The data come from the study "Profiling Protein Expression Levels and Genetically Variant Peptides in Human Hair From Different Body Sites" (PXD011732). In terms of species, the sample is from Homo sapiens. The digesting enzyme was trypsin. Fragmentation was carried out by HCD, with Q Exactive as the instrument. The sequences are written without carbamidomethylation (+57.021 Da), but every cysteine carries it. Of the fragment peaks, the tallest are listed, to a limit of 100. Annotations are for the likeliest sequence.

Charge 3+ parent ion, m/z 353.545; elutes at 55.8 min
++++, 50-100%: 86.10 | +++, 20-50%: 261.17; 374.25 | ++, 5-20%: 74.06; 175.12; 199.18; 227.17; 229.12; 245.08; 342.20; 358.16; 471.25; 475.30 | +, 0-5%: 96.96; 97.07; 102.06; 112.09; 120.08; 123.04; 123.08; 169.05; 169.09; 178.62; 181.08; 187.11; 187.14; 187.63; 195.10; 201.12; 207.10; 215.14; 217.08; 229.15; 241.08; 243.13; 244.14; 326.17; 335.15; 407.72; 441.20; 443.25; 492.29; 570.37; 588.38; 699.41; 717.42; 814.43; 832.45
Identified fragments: {"74.06": "y1++", "588.38": "y5", "717.42": "y6", "229.12": "b2", "342.20": "b3", "471.25": "b4", "699.41": "y6-H2O", "102.06": "a1", "201.12": "a2", "443.25": "a4", "215.14": "int. IE-CO", "243.13": "int. IE", "86.10": "L/I immonium"}
Peptide call: [+42.0106]-SVIENAKKK, probability 0.45
Neutral mass: 1057.613 Da